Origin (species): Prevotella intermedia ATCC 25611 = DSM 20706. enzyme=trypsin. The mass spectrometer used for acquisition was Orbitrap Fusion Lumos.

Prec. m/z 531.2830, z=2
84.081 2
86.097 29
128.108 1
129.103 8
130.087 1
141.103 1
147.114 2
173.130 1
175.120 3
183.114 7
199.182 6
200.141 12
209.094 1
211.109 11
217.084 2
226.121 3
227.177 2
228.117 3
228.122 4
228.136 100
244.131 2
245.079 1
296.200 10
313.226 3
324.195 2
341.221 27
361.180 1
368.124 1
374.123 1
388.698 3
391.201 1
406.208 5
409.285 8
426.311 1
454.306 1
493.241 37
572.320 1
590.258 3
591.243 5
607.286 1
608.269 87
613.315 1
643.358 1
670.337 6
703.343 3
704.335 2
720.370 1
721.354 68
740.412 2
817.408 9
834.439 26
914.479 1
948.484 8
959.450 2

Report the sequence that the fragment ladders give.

With m/z 531.2830 and charge 2+, the precursor has a neutral mass of 1060.551 Da.

The y ions, taken from the C-terminus, build up from water plus a proton (19.018):
y1 175.120: +156.102 = R
y? 406.208: +231.088 = an unresolved gap
y? 493.241: +87.033 = S
y? 608.269: +115.028 = maybe D
y? 721.354: +113.085 = L/I
y? 834.439: +113.085 = L/I
y? 948.484: +114.045 = N
Gap between the last y ion and the whole peptide (MH+): 113.07 = L/I

In the b series, reading runs from the N-terminus and begins at a proton (1.007):
b2 228.136: +227.129 = a gap consistent with A + R, or L/I + N, or Q + V
b3 341.221: +113.085 = L/I
b4 454.306: +113.085 = L/I

Reading, N- to C-terminus: LNLL[115.028 Da]S[231.088 Da]R (unresolved stretches are given as masses). Each L may be isoleucine.

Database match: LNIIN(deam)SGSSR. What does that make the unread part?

- N(deam): calculated 115.027, observed 115.028
- GSS: calculated 231.086, observed 231.088
Total: 1060.551 Da calculated, 1060.551 Da from the precursor.

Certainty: 99%
Annotated peaks:
* 175.120 = y1
* 406.208 = y4
* 493.241 = y5
* 608.269 = y6
* 721.354 = y7
* 361.180 = y7^2+
* 834.439 = y8
* 948.484 = y9
* 228.136 = b2
* 341.221 = b3
* 454.306 = b4
* 590.258 = y6-H2O
* 591.243 = y6-NH3
* 703.343 = y7-H2O
* 817.408 = y8-NH3
* 211.109 = b2-NH3
* 324.195 = b3-NH3
* 200.141 = a2
* 313.226 = a3
* 426.311 = a4
* 199.182 = int. II-CO
* 227.177 = int. II
* 86.097 = imm L/I